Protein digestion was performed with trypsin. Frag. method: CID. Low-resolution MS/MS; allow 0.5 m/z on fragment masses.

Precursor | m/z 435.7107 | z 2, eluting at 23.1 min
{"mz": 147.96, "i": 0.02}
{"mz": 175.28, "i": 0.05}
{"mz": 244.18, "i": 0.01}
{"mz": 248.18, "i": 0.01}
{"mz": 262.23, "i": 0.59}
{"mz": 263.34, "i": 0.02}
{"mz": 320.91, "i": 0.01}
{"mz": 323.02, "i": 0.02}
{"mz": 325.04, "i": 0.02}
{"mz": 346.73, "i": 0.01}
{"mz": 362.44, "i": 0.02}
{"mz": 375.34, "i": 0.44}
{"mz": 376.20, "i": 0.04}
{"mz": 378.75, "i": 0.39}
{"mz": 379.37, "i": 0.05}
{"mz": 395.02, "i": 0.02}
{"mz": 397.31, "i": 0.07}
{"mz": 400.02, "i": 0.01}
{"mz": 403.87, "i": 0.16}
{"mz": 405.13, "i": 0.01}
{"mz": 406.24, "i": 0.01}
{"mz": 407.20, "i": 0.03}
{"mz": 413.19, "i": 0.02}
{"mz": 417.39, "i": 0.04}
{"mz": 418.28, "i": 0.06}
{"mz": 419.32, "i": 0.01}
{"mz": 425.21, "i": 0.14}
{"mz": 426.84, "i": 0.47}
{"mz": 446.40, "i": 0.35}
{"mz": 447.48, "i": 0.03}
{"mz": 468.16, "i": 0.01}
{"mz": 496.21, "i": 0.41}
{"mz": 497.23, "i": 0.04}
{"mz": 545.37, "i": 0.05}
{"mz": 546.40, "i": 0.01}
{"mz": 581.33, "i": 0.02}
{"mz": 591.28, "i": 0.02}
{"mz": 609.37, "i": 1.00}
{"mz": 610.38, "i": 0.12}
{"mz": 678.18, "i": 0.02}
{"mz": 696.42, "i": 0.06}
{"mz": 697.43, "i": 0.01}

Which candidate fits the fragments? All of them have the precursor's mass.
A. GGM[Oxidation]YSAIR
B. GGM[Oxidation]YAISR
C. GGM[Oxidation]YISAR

B; GGM[Oxidation]YAISR.

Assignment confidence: 99%
Identified fragments:
- y1, 175.28
- y2, 262.23
- y3, 375.34
- y3 13C, 376.20
- y6(2+), 378.75
- a4, 397.31
- b4-H2O, 407.20
- b4, 425.21
- parent-H2O(2+), 426.84
- y4, 446.40
- y4 13C, 447.48
- b5, 496.21
- b5 13C, 497.23
- y5 or b6, 609.37
- b7, 696.42
- b7 13C, 697.43